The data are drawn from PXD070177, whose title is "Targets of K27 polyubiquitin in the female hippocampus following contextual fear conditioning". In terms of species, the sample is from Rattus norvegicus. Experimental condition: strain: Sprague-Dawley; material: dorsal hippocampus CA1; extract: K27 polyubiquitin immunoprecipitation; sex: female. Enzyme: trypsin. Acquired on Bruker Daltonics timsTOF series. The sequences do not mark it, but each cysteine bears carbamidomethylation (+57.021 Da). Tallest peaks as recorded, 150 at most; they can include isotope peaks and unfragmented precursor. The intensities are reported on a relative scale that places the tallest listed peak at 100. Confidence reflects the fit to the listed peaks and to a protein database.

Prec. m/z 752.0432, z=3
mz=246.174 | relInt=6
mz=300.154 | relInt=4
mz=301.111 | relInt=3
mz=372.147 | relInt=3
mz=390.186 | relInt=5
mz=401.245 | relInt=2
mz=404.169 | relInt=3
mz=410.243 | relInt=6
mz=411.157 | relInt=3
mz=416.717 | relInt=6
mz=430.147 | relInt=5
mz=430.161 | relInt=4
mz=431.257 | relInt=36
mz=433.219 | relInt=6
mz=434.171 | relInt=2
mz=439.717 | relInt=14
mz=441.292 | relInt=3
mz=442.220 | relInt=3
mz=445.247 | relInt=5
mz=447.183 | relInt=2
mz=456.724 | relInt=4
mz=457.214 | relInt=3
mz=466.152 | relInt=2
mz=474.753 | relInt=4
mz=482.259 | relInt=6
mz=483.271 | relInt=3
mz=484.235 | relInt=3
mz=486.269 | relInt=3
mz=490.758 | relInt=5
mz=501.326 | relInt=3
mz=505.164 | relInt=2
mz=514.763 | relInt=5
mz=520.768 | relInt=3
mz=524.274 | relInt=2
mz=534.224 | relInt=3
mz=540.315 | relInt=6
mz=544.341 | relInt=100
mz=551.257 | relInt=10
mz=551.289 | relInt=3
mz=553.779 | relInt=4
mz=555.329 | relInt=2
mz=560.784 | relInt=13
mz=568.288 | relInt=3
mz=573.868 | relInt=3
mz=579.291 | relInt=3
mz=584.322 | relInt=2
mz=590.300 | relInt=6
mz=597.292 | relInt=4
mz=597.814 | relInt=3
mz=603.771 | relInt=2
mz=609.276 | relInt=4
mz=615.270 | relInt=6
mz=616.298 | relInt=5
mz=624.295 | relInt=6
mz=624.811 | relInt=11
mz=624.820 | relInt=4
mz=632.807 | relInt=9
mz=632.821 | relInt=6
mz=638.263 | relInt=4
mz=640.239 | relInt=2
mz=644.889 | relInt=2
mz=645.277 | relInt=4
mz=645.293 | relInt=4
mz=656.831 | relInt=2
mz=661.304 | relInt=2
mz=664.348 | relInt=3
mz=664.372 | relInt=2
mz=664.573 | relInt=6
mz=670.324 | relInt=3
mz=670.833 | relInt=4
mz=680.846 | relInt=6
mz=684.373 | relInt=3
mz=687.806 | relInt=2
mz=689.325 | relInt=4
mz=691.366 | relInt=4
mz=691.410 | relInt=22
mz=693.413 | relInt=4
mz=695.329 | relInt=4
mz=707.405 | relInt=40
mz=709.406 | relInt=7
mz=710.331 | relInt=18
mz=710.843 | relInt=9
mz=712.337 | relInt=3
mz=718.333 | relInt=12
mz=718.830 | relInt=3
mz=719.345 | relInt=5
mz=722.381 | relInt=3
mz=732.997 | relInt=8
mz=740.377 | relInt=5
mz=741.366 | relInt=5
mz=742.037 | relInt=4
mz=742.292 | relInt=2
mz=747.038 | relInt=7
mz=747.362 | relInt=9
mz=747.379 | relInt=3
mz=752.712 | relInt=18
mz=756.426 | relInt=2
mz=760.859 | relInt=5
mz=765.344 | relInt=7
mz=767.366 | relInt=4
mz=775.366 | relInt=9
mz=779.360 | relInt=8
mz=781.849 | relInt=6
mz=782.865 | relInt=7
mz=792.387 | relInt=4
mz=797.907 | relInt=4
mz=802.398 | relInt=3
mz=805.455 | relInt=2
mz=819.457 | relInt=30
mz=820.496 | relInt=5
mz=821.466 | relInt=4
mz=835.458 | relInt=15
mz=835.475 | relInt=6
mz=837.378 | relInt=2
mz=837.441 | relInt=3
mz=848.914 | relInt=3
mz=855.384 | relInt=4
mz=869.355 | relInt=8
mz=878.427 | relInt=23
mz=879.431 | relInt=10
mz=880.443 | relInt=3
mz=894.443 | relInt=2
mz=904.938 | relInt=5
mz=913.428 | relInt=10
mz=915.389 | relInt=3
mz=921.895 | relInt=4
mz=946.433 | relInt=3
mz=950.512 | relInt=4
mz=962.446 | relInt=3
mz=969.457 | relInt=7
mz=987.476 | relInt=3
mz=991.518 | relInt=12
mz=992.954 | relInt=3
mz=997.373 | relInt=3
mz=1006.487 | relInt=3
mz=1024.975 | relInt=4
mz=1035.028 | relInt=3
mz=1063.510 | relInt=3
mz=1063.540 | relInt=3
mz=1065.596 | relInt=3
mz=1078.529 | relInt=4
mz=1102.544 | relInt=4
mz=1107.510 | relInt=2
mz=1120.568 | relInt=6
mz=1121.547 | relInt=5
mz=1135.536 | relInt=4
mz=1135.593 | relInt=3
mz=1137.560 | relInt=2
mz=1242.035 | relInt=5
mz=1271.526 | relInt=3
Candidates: not identified
Observed mass: 2253.108 Da